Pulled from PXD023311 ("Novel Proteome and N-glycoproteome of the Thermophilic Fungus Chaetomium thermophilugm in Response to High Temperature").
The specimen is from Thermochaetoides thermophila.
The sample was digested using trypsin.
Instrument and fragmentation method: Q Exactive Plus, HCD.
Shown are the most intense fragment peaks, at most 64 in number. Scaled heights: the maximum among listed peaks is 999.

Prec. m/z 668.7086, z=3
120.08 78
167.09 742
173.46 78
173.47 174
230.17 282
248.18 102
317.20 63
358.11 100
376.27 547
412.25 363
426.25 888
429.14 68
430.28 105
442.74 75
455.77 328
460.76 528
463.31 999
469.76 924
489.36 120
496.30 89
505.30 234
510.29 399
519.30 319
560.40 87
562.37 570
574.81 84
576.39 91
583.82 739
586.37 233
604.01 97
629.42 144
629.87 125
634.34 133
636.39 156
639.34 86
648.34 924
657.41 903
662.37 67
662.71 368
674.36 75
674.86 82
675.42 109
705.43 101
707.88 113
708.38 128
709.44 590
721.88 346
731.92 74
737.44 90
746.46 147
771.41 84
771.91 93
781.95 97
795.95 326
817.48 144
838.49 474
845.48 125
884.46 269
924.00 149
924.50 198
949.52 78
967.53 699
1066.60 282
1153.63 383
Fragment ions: 463.31: y2 | 469.76: b7++ | 648.34: b10++ | 657.41: b5 | 426.25: b6++ | 583.82: b9++ | 967.53: y6 | 709.44: y4 | 562.37: y3 | 376.27: y1 | 460.76: b7-H2O++ | 838.49: y5 | 510.29: b8-H2O++ | 1153.63: y8 | 662.71: p-H2O+++ | 721.88: b11++ | 519.30: b8++ | 230.17: tag ion | 1066.60: y7 | 586.37: b4 | 629.42: a5 | 430.28: b2 | 771.91: b12++ isotope | 639.34: b10-H2O++ | 771.41: b12++ | 574.81: b9-H2O++ | 674.86: y9++ isotope | 949.52: y6-H2O | 120.08: immonium F | 674.36: y9++ | 317.20: b1
Suggested sequence: [+229.1629]-SIVGAH[+57.0215]SVEEFVSK[+229.1629]
Assignment confidence: 0.90
PTMs: a TMT 6/10/11-plex tag on the N-terminus, carbamidomethylation on H6 and a TMT 6/10/11-plex tag on K14; Monoisotopic mass: 2003.1093 Da; Mass error: -2.7 ppm; Matched intensity: 70%; Bond coverage: 12 of 13; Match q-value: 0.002; Observed mass: 2003.104 Da